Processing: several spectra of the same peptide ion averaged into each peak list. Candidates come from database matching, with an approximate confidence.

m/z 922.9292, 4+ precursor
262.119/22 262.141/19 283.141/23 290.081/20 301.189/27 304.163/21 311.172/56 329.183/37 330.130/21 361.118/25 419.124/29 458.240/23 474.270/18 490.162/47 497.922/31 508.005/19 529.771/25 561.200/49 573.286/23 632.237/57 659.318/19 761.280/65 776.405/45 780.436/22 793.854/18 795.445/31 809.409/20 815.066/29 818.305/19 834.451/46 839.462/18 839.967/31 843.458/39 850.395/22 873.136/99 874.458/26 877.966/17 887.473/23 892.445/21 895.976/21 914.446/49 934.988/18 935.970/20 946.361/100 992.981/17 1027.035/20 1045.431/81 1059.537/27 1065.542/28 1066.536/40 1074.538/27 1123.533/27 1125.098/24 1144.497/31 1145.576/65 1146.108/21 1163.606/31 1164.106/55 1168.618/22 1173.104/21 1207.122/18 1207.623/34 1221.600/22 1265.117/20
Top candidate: AC[+57.0215]EEAAEGQVVSPVN[+0.9840]FN[+0.9840]SPGQVVIAGH[+79.9663]KEAVERAG
Probability: 80%
Next best: AC[+57.0215]EEAAEGQVVSPVNFN[+0.9840]SPGQVVIAGH[+79.9663]KEAVER[+0.9840]AG (prob. 5%)
The doubt is over which residue is modified.
Organism: Escherichia coli
Ions assigned (best match):
- 946.361: b9
- 1045.431: b10
- 761.280: b7
- 632.237: b6
- 311.172: internal KEA-H2O
- 561.200: b5
- 490.162: b4
- 329.183: internal KEA
- 1144.497: b11
- 419.124: internal C[+57.0215]EE
- 361.118: b3
- 283.141: internal PGQ
- 330.130: internal EEA
- 818.305: b8
- 659.318: y12++

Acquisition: Material from Escherichia coli was analysed. Peptides were fragmented with HCD.